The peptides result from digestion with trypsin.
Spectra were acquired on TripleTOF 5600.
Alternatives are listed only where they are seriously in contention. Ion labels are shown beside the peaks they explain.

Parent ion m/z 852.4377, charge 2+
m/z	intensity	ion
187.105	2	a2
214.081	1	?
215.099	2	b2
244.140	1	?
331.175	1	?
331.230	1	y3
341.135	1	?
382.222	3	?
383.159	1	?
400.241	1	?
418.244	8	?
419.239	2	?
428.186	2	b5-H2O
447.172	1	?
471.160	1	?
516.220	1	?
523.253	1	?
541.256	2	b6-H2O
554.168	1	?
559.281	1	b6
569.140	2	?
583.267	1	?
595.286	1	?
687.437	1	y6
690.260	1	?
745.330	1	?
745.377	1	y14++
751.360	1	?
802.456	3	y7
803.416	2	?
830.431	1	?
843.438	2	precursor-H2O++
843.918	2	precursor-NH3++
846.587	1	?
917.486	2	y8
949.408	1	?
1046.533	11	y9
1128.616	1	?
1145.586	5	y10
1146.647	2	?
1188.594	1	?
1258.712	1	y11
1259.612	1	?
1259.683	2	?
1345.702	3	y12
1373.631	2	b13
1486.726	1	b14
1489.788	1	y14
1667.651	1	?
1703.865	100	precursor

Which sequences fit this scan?
1. DVGSSLVEDDKIDLAK | confident, 99%

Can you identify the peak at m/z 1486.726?
m/z 1486.726 represents b14, namely the first 14 residues (DVGSSLVEDDKIDL), charge 1+.

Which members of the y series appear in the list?
y3, y6, y7, y8, y9, y10, y11, y12 and y14.

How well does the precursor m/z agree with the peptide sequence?
Expected m/z 852.4385; deviation -1.0 ppm.

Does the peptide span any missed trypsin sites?
Cleavage was missed after K11, for a total of 1.